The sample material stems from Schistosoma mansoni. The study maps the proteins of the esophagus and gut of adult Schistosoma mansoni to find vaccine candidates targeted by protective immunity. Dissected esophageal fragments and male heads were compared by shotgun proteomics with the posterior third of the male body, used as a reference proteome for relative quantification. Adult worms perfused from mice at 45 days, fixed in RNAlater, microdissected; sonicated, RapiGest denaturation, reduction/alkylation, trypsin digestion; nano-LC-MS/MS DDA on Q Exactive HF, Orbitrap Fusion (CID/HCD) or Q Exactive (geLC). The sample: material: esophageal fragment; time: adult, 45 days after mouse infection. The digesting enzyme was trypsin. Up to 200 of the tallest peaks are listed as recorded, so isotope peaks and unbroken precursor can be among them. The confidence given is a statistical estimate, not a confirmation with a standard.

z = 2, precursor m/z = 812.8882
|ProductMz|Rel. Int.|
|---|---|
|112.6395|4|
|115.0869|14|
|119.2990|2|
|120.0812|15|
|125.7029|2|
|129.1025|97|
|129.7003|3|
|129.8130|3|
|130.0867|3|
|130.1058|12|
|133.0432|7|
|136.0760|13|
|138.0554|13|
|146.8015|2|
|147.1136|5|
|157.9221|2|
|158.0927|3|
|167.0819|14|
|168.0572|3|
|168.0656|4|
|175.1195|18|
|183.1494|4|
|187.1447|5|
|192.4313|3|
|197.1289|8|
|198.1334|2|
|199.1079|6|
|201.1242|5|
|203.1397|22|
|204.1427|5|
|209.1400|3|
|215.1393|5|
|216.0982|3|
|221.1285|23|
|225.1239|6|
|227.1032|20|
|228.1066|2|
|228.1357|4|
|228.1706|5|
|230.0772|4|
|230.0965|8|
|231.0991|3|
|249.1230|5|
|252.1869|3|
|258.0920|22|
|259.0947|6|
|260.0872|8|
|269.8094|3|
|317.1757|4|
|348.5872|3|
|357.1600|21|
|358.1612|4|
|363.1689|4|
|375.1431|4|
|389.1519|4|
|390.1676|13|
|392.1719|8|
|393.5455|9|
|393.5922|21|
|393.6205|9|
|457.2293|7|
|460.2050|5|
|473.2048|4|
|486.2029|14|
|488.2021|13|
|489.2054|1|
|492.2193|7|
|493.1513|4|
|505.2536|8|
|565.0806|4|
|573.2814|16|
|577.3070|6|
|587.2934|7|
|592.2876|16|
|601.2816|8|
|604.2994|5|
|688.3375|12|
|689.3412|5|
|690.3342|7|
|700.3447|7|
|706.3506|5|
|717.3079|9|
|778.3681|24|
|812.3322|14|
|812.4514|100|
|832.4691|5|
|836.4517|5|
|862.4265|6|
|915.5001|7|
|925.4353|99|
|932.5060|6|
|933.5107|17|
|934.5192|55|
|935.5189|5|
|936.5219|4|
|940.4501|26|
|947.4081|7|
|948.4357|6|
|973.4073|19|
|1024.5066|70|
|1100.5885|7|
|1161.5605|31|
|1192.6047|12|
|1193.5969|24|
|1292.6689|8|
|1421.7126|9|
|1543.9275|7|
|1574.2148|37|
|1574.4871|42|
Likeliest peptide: TFNTHVFWSIGC(+57.02)R
Match confidence: secure, 99%
Mods: carbamidomethylation on C12
Error: +0.1 ppm
Intensity explained: 27%
Backbone bonds with an ion: 10 of 12
Species: Schistosoma mansoni
Residues whose order the peaks leave open: T1-F2, G11-C12
Peak identities: 175.1195 is y1; 392.1719 is y3; 505.2536 is y4; 592.2876 is y5; 778.3681 is y6; 925.4353 is y7; 1024.5066 is y8; 1161.5605 is y9; 249.1230 is b2; 363.1689 is b3; 601.2816 is b5; 700.3447 is b6; 158.0927 is y1-NH3; 375.1431 is y3-NH3; 221.1285 is a2; 573.2814 is a5; 120.0812 is F immonium; 133.0432 is C(cam) immonium